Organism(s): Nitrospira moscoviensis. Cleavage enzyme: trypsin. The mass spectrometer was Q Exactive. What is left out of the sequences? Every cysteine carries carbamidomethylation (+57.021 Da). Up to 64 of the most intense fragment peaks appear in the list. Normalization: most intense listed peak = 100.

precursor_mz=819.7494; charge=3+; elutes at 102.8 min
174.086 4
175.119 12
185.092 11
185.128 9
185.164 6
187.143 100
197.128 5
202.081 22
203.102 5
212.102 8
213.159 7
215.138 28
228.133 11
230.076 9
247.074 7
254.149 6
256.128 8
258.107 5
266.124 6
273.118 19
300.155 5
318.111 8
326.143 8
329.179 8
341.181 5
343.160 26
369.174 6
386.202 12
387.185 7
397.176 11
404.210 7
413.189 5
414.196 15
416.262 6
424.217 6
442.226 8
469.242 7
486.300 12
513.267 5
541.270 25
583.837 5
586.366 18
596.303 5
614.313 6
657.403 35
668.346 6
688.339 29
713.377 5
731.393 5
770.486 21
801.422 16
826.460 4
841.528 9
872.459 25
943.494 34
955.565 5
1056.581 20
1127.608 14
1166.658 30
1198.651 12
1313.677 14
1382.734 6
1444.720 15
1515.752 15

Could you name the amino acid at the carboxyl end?
K, lysine.

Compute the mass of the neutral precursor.
It comes to 2456.226 Da, via (m/z − 1.00728) × 3.

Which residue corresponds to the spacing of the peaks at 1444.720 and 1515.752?
It works out to 71.032, which fits alanine (A) (residue mass 71.037).

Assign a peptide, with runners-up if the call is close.
TLNSALNDLAMDAALAAIFHQEK [confident, 99%]

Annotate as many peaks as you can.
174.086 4 internal NS-CO
175.119 12 unknown
185.092 11 unknown
185.128 9 internal AL
185.164 6 unknown
187.143 100 a2
197.128 5 b2-H2O
202.081 22 internal NS
203.102 5 unknown
212.102 8 unknown
213.159 7 unknown
215.138 28 b2
228.133 11 internal LN
230.076 9 internal ND
247.074 7 internal MD
254.149 6 unknown
256.128 8 unknown
258.107 5 internal QE
266.124 6 internal HQ
273.118 19 internal NSA
300.155 5 internal DLA
318.111 8 internal AMD
326.143 8 unknown
329.179 8 b3
341.181 5 unknown
343.160 26 internal LND
369.174 6 unknown
386.202 12 y3-H2O
387.185 7 y3-NH3
397.176 11 unknown
404.210 7 y3
413.189 5 internal FHQ
414.196 15 internal ALND
416.262 6 unknown
424.217 6 unknown
442.226 8 unknown
469.242 7 b5-H2O
486.300 12 unknown
513.267 5 unknown
541.270 25 y4
583.837 5 unknown
586.366 18 unknown
596.303 5 unknown
614.313 6 unknown
657.403 35 unknown
668.346 6 unknown
688.339 29 y5
713.377 5 unknown
731.393 5 unknown
770.486 21 unknown
801.422 16 y6
826.460 4 unknown
841.528 9 unknown
872.459 25 y7
943.494 34 y8
955.565 5 unknown
1056.581 20 y9
1127.608 14 y10
1166.658 30 unknown
1198.651 12 y11
1313.677 14 y12
1382.734 6 unknown
1444.720 15 y13
1515.752 15 y14

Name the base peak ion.
m/z 187.143 = a2; the first 2 residues (TL), charge 1+, minus CO.

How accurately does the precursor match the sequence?
Computed m/z 819.7529, giving -4.3 ppm error.

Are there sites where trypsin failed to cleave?
None were missed.

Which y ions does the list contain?
y3, y4, y5, y6, y7, y8, y9, y10, y11, y12, y13 and y14.